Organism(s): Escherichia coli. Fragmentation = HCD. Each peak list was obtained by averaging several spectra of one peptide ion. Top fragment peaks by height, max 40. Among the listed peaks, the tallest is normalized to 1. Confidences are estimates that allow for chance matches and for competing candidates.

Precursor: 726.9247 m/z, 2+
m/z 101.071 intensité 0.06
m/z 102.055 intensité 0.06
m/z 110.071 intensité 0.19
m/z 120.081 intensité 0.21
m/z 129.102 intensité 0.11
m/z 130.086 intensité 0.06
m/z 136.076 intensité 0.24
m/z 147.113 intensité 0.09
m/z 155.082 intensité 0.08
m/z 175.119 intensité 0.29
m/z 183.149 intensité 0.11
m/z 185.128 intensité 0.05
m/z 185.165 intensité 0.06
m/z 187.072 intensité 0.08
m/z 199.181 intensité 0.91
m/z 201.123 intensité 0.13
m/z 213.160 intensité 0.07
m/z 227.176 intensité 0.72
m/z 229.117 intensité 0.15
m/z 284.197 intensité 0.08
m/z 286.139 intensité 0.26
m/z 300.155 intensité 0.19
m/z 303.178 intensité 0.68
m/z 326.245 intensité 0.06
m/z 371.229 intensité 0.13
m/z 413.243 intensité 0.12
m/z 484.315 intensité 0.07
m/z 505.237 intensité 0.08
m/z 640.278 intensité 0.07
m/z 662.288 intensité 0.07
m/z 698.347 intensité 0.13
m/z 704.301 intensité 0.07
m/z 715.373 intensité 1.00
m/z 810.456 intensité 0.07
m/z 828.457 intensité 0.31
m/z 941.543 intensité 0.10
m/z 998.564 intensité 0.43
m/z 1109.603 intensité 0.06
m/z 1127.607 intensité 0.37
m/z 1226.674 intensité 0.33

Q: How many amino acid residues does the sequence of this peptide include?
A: Its length is 14 residues.

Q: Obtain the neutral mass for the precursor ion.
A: Evaluating 2 × (m/z − 1.00728) gives 1451.835 Da.

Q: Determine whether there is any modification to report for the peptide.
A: No, none to report.

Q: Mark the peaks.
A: 175.119 = y1 | 303.178 = y3 | 505.237 = y5 | 715.373 = y7 | 828.457 = y8 | 941.543 = y9 | 998.564 = y10 | 1127.607 = y11 | 1226.674 = y12 | 227.176 = b2 | 326.245 = b3 | 698.347 = y7-NH3 | 1109.603 = y11-H2O | 199.181 = a2 | 185.165 = int IV-CO | 187.072 = int EG | 201.123 = int IS | 213.160 = int IV | 229.117 = int VE | 284.197 = int GLL | 286.139 = int VEG | 300.155 = int EGL | 413.243 = int EGLL | 102.055 = imm(E)

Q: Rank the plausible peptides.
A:
1. LIVEGLLPISDGAR, probability 99%

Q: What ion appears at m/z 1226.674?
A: At m/z 1226.674: y12, corresponding to the last 12 residues (VEGLLPISDGAR), charge 1+.